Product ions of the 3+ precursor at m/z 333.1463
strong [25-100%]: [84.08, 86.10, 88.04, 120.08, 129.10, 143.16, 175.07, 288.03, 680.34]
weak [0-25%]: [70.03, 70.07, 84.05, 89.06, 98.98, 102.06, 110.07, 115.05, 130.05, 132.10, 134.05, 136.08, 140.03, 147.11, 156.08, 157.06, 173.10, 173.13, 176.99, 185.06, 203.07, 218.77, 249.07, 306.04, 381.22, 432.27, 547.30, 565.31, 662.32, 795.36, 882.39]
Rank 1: DSDFRKDD (confident, 99%)
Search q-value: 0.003
Interpreted peaks: 84.08 is immonium K-NH3 | 88.04 is a1 | 120.08 is immonium F | 134.05 is y1 | 175.07 is a2 | 185.06 is b2-H2O | 203.07 is b2 | 249.07 is y2 | 432.27 is int FRK | 547.30 is int DFRK | 662.32 is y5-H2O | 680.34 is y5 | 795.36 is y6 | 882.39 is y7

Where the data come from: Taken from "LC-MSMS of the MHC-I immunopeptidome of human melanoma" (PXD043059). Biological source: Homo sapiens. Sample details: extract: MHC class I immunoprecipitated peptides. No digest: the peptides were measured without adding a protease. Instrument: orbitrap.